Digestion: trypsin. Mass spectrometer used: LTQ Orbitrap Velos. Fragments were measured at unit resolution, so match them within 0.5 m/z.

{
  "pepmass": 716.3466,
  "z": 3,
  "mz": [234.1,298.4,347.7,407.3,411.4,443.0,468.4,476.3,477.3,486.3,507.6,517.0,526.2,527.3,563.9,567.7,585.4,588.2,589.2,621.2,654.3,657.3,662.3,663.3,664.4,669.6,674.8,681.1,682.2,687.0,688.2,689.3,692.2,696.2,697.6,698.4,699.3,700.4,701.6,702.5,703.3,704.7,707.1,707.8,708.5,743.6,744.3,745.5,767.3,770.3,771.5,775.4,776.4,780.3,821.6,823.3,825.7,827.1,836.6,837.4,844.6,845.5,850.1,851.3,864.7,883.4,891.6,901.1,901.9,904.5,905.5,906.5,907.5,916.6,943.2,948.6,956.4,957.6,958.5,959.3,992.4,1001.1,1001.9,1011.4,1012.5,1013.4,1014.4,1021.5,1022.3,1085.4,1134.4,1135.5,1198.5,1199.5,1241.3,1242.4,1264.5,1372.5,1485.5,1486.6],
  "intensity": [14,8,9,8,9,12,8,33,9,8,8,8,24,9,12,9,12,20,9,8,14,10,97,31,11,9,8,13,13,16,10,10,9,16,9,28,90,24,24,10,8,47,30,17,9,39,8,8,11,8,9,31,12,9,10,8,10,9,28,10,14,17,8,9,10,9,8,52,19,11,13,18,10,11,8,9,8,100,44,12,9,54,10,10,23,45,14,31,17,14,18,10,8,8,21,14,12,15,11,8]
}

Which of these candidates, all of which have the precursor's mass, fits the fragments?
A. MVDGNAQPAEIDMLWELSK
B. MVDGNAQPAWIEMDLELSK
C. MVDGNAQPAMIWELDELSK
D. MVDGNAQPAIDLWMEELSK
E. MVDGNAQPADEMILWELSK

A

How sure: 99%
Peak identities: 957.6 -> b17++ | 662.3 -> y5 | 1001.1 -> b18++ | 901.1 -> b16++ | 1013.4 -> b10 | 743.6 -> b14++ | 476.3 -> y4 | 663.3 -> y5 13C | 1021.5 -> y8 | 775.4 -> y6 | 836.6 -> b15++ | 588.2 -> b6 | 906.5 -> y7 | 1022.3 -> y8 13C | 687.0 -> b13++ | 1372.5 -> b13 | 1014.4 -> b10 13C | 234.1 -> y2 | 563.9 -> b11++ | 776.4 -> y6 13C | 907.5 -> y7 13C | 477.3 -> y4 13C | 567.7 -> y9++ | 948.6 -> b17-H2O++ | 780.3 -> y13++ | 589.2 -> b6 13C | 621.2 -> b12++ | 507.6 -> b10++ | 407.3 -> b8++